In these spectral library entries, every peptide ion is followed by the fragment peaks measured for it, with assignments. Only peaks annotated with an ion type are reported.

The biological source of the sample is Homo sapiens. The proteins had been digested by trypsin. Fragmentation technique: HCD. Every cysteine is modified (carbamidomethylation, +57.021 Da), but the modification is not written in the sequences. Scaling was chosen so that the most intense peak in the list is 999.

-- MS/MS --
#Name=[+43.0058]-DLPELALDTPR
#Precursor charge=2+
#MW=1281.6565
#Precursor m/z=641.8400
n,Product m/z,rel_int,Ion
1,159.040,26,b1
2,175.119,63,y1
3,199.108,251,int. TP
4,211.144,18,int. LP
5,227.102,814,int. PE
6,244.130,17,a2
7,255.145,57,y2-NH3
8,272.124,188,b2
9,272.170,141,y2
10,340.186,379,int. LPE
11,369.177,80,b3
12,373.219,397,y3
13,411.225,176,int. PELA
14,470.236,21,y4-H2O
15,480.208,19,b4-H2O
16,488.246,294,y4
17,497.268,110,y9-H2O(2+)
18,498.215,133,b4
19,506.276,790,y9(2+)
20,524.307,22,int. PELAL
21,562.817,22,y10(2+)
22,601.330,538,y5
23,611.299,65,b5
24,639.332,64,int. PELALD
25,654.355,27,y6-H2O
26,672.366,877,y6
27,767.442,24,y7-H2O
28,785.450,958,y7
29,896.490,80,y8-H2O
30,914.491,535,y8
31,993.529,48,y9-H2O
32,1011.546,999,y9
Assignment confidence: very high

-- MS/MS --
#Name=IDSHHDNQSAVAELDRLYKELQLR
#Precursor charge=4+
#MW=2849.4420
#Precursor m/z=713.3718
n,Product m/z,rel_int,Ion
1,175.120,83,y1
2,229.119,46,b2
3,410.174,78,b7(2+)
4,474.203,335,b8(2+)
5,508.716,255,b9-H2O(2+)
6,517.720,354,b9(2+)
7,529.348,75,y4
8,544.234,243,b10-H2O(2+)
9,553.239,204,b10(2+)
10,553.743,227,b10(2+) isotope
11,602.775,52,b11(2+)
12,609.872,154,y9(2+)
13,658.390,49,y5
14,723.931,164,y11(2+)
15,724.434,201,y11(2+) isotope
16,788.448,288,y12(2+)
17,800.094,198,y20(3+)
18,823.970,999,y13(2+)
19,873.502,642,y14(2+)
20,874.779,60,y22(3+)
21,909.019,384,y15(2+)
22,913.125,84,y23(3+)
23,952.543,290,y16(2+)
Assignment confidence: very high

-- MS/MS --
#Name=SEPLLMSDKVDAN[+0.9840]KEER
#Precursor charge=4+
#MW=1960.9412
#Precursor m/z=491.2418
n,Product m/z,rel_int,Ion
1,175.119,130,y1
2,183.149,759,int. PL-CO
3,189.087,999,a2
4,199.071,30,b2-H2O
5,199.180,30,int. LL-CO
6,211.144,544,int. PL
7,217.082,604,b2
8,217.137,82,int. LM-CO
9,227.175,22,int. LL
10,244.128,23,int. DK
11,245.132,23,int. LM
12,304.161,245,y2
13,313.150,21,int. SDK-H2O
14,324.227,238,int. PLL
15,331.160,20,int. SDK
16,433.204,107,y3
17,447.190,28,int. LMSD
18,561.299,180,y4
19,711.829,39,y12(2+)
20,747.367,125,y6
21,768.372,73,y13(2+)
22,844.380,32,y7-H2O
23,862.387,125,y7
24,961.453,67,y8
Assignment confidence: very high

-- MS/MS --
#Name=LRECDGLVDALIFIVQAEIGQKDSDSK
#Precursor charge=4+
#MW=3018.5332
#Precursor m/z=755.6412
n,Product m/z,rel_int,Ion
1,101.072,102,Q immonium
2,120.081,795,F immonium
3,129.103,378,y1-H2O
4,130.087,135,y1-NH3
5,147.113,191,y1
6,185.165,200,int. LV-CO
7,187.071,112,int. DA
8,199.181,164,int. LI-CO
9,213.159,96,int. LV
10,215.103,244,int. VD
11,227.176,131,int. LI
12,228.134,250,int. VQ
13,233.165,728,int. IF-CO
14,234.145,549,y2
15,261.160,828,int. IF
16,286.140,212,int. DGL
17,299.172,179,int. VQA
18,300.154,209,int. DAL
19,329.147,112,int. QAE
20,341.219,99,int. IVQ
21,374.244,215,int. LIF
22,413.241,132,int. DALI
23,422.702,135,b7(2+)
24,436.202,191,y4
25,529.752,237,b9(2+)
26,551.224,163,y5
27,565.269,107,b10(2+)
28,644.308,103,y12-H2O(2+)
29,644.806,153,y12-NH3(2+)
30,653.316,159,y12(2+)
31,674.292,340,b5
32,679.328,173,y6
33,702.848,197,y13(2+)
34,731.313,608,b6
35,759.403,103,y14(2+)
36,816.401,360,a7
37,832.924,162,y15(2+)
38,833.426,208,y15(2+) isotope
39,844.397,999,b7
40,864.406,555,y8
41,943.465,124,b8
42,977.494,314,y9
43,1058.499,535,b9
44,1106.533,215,y10
45,1129.533,552,b10
46,1177.569,376,y11
47,1242.616,250,b11
48,1288.599,170,y12-NH3
49,1305.615,109,y12
50,1404.712,159,y13
Assignment confidence: very high